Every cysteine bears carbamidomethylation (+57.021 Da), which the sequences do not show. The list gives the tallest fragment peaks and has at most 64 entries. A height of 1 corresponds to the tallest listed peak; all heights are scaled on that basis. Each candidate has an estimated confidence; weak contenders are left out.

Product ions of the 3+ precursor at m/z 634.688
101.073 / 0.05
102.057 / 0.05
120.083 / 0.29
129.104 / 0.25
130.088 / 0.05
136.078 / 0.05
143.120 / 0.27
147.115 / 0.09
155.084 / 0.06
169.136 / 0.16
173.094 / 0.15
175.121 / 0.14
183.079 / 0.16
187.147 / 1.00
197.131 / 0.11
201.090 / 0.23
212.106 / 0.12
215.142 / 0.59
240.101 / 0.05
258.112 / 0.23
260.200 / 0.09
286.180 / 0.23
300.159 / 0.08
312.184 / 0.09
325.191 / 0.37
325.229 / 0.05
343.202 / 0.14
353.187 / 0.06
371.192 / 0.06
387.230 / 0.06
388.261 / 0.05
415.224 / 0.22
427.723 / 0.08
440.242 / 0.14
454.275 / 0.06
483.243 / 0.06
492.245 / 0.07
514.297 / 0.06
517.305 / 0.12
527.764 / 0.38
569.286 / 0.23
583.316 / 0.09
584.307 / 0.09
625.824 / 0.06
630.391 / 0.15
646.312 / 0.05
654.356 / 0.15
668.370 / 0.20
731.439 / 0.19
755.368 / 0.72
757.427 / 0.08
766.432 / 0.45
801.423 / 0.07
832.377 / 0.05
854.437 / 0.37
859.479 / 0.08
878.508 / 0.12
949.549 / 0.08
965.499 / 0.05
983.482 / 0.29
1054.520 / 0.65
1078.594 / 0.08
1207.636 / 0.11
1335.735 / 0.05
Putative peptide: EAGIPVKEEAFTLEQLK
Confidence: 0.99
Elemental formula: C86H140N20O28
Monoisotopic mass: 1901.0146 Da
Matched intensity: 34%
Bond coverage: 14 of 16
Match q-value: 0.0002
From protein: D-alanine aminotransferase (dat, A0AAW9K5R7)
Position in protein: 217-233
Organism: Carnobacterium maltaromaticum
Peak assignments: 101.07 -> Imm-Q, 102.06 -> a1, 120.08 -> Imm-F, 129.10 -> y1-H2O, 130.09 -> y1-NH3, 147.12 -> y1, 173.09 -> a2, 183.08 -> b2-H2O, 201.09 -> b2, 240.10 -> b3-H2O, 258.11 -> b3, 260.20 -> y2, 325.23 -> int PVK, 353.19 -> b4-H2O, 388.26 -> y3, 454.28 -> int PVKE, 517.31 -> y4, 583.32 -> int PVKEE, 630.39 -> y5, 654.36 -> int PVKEEA, 668.37 -> y11^2, 731.44 -> y6, 757.43 -> y13-H2O^2, 766.43 -> y13^2, 878.51 -> y7, 949.55 -> y8, 1078.59 -> y9, 1207.64 -> y10, 1335.74 -> y11

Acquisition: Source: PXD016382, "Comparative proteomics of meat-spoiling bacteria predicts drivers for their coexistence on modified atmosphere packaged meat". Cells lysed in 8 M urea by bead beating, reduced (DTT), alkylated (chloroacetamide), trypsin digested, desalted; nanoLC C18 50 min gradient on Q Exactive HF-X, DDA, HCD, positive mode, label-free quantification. Sample details: material: bacterial cells; medium: meat simulation medium; time: exponential growth phase. Cleaved with trypsin. How were the spectra acquired? On Q Exactive HF-X, using HCD.